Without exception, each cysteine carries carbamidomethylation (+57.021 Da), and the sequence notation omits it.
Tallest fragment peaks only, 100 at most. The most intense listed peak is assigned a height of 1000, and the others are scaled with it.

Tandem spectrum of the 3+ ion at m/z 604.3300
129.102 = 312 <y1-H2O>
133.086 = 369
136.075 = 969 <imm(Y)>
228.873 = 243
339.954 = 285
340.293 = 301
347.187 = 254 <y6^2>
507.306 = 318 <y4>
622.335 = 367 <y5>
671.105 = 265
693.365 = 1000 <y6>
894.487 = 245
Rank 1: ADYIVKDISLADFGRK
Estimated confidence: tentative, 60%
Other contenders: anything else (tentative, 40%)
Precursor neutral mass: 1809.968 Da

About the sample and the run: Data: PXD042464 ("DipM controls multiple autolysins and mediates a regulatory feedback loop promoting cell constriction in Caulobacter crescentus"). Sample from Caulobacter vibrioides. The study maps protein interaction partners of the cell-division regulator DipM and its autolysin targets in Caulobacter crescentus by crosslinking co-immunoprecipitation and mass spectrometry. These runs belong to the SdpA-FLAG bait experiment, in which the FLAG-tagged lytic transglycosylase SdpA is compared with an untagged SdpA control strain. Digestion of the proteins employed trypsin. Fragmentation: HCD; instrument: Q Exactive Plus.